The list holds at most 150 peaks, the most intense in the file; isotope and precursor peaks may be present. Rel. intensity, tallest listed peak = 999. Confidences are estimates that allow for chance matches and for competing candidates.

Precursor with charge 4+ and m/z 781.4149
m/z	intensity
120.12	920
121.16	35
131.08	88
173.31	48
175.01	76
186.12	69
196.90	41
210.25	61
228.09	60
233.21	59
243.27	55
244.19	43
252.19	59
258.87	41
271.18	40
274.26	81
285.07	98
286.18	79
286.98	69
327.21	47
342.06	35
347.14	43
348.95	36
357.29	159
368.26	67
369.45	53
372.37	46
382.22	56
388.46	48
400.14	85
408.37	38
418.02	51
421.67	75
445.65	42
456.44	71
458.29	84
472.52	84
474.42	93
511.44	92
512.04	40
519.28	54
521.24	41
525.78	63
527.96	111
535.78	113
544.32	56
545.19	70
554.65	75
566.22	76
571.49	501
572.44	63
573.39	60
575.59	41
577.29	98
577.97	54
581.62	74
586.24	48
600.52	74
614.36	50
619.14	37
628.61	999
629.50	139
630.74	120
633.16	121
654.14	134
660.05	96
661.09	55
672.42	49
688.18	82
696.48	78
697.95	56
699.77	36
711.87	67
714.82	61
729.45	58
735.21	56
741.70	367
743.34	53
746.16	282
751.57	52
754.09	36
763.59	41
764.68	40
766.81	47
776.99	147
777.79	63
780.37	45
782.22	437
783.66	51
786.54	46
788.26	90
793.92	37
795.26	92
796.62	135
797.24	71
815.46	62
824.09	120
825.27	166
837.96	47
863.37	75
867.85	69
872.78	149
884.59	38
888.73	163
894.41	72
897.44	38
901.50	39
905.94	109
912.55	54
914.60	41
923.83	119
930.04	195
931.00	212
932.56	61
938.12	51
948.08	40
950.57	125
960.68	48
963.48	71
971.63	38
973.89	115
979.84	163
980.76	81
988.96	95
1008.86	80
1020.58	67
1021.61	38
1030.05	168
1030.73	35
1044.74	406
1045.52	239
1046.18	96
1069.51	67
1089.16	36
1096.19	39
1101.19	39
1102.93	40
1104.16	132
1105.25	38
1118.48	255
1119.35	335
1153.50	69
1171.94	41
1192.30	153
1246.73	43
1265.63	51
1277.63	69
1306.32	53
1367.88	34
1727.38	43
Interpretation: LQGGHVSNLDDQPLRITDQFFLGPSLVR
Certainty: near certain, 99%
Modifications: none
Chemical formula: C139H220N40O42
Backbone bonds with an ion: 10 of 27
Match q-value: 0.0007
Species: Methylorubrum extorquens
Observed mass: 3121.630 Da
Annotation: y(2) +VR (274.26) | y(4) +SL (474.42) | y(5) +P (571.49) | y(6) +G (628.61) | y(7) +L (741.70) | y(8) +F (888.73) | y(14)++ (825.27) | y(16)++ +PL (930.04) | b(10)++ (511.44) | b(12)++ +DQ (633.16) | b(19)++ (1044.74) | b(20)++ +F (1118.48) | b(20)+++ (746.16) | y(4)-H2O (456.44) | b(12)-H2O (1246.73) | b(16)++ or y(15)-H2O++ (872.78) | immonium F (120.12) | y(5) M+1 (572.44) | y(6) M+1 (629.50)

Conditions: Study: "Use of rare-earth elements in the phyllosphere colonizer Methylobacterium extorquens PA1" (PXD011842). Biological source: Methylorubrum extorquens PA1. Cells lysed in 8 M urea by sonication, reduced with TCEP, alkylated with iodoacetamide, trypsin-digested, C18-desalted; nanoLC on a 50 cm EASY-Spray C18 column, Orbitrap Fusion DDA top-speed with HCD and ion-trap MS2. Sample conditions: strain: PA1; material: bacterial cells. The peptides come from proteins digested with trypsin. Spectra were acquired by HCD fragmentation; the instrument was Orbitrap Fusion. Fragment masses are of low resolution, good to about 0.5 m/z.